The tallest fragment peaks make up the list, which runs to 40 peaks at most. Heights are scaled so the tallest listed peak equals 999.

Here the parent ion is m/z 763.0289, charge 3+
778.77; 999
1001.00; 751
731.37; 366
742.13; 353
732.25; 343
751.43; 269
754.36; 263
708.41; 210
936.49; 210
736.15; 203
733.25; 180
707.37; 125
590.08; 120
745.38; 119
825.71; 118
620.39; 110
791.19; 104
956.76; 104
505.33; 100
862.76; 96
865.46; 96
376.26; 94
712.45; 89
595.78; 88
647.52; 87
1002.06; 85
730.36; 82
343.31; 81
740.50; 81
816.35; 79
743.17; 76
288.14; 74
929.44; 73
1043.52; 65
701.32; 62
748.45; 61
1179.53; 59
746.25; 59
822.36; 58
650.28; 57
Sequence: [TMT6plex]-IPDSEM[Oxidation]LM[Oxidation]DEGTSDEK[TMT6plex] [good]
Elemental formula: C88[13C]8H157N19[15N]2O38S2 | Monoisotopic mass: 2286.0649 Da | Explained intensity: 22% | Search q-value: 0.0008 | Protein's organism: Homo sapiens | Measured neutral mass: 2286.065 Da
Annotated peaks: b1 at 343.31 | y1 at 376.26 | y2 at 505.33 | b8^2 at 590.08 | y3 at 620.39 | b9^2 at 647.52 | y4 at 707.37 | b11-H2O^2 at 731.37 | b11^2 at 740.50 | b12^2 at 791.19 | y6 at 865.46 | b15^2 at 956.76

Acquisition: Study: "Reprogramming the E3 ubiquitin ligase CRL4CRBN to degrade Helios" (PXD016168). The sample was prepared from Homo sapiens. Sample conditions: run type: fraction series; strain: Jurkat; material: cells; health: T-cell acute lymphoblastic leukemia cell line; time: 4 hours; tmt channels: vehicle (DMSO) x3, ALV1 1 µM, ALV2 1 µM; fraction: 6. Peptides were produced with trypsin as the protease. Instrument used: Orbitrap Fusion Lumos. Fragmentation used: CID. Expect fragment mass errors of up to 0.5 m/z.